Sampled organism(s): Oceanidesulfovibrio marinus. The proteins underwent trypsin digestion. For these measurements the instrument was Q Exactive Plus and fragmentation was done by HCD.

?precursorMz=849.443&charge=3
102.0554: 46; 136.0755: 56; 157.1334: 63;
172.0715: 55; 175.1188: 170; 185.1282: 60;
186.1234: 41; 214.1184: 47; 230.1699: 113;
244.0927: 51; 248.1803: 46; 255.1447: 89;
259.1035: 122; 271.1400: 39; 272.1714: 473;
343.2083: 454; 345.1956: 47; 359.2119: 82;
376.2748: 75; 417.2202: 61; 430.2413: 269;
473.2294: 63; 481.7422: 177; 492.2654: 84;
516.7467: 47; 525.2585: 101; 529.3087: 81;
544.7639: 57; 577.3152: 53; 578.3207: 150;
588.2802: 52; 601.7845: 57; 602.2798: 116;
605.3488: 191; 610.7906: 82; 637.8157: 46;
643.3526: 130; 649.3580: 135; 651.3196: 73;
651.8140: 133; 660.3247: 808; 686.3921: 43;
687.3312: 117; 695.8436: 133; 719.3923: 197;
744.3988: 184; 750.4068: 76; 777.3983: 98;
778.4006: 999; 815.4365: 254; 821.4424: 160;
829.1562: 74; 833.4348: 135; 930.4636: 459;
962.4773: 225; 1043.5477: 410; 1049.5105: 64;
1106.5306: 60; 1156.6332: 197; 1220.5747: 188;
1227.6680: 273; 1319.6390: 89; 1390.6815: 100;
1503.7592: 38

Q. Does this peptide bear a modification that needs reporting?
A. Yes, the peptide is modified: a TMT 6/10/11-plex tag on the N-terminus.

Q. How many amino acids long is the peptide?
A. The peptide is 22 residues long.

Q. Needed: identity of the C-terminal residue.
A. Arginine, written R.

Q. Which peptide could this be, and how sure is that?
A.
- (+229.16)-DFLNNESGNVAILDATNVSAPR (confidence 99%)

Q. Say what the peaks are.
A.
175.12 y1
272.17 y2
343.21 y3
430.24 y4
529.31 y5
643.35 y6
744.40 y7
815.44 y8
930.46 y9
1043.55 y10
1156.63 y11
1227.67 y12
345.20 b1
492.27 b2
605.35 b3
719.39 b4
833.43 b5
962.48 b6
1049.51 b7
1106.53 b8
1220.57 b9
1319.64 b10
1390.68 b11
1503.76 b12
255.14 y2-NH3
157.13 internal AI-CO
172.07 internal GN
185.13 internal AI
186.12 internal NV-CO
214.12 internal NV
244.09 internal NE
259.10 internal SGN
271.14 internal GNV
102.06 immonium E
230.17 intact tag

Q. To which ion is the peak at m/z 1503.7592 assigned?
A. It is b12 at m/z 1503.7592: the first 12 residues (DFLNNESGNVAI), charge 1+.

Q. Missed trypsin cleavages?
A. Zero missed sites.

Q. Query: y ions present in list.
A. y1, y2, y3, y4, y5, y6, y7, y8, y9, y10, y11 and y12.

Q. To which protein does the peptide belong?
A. 6-phosphofructokinase (DQK91_11620, A0A6P1ZFA1), residues 90 to 111.